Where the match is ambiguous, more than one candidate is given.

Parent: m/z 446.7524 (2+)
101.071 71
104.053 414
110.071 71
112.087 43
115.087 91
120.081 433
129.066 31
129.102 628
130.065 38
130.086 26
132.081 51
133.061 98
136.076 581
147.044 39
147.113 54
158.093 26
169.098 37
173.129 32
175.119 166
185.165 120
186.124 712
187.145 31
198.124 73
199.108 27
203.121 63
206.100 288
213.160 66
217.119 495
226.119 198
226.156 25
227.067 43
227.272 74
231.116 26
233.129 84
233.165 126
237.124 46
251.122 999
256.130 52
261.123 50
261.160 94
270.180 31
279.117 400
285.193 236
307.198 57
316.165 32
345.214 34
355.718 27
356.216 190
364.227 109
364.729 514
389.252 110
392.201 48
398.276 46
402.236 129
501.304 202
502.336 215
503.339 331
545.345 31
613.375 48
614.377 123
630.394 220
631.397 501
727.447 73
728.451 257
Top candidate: MFIVGKPT (confidence 98%)
PTMs: none; Formula: C42H69N9O10S; Explained intensity: 33%; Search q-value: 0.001; Peptide ends: one end was not made by the enzyme; Residues the ladder does not order: M1-F2, P7-T8
Fragment annotation: imm. M = 104.053; imm. F = 120.081; y2-H2O+ = 199.108; y2+ = 217.119; a2+ = 251.122; IVG internal = 270.180; b2+ = 279.117; VGK internal = 285.193; y3+ = 345.214; b3+ = 392.201; IVGK internal = 398.276; y4+ = 402.236; y5+ = 501.304

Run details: Enzymatic digestion was performed using trypsin. Fragment ions were generated by HCD.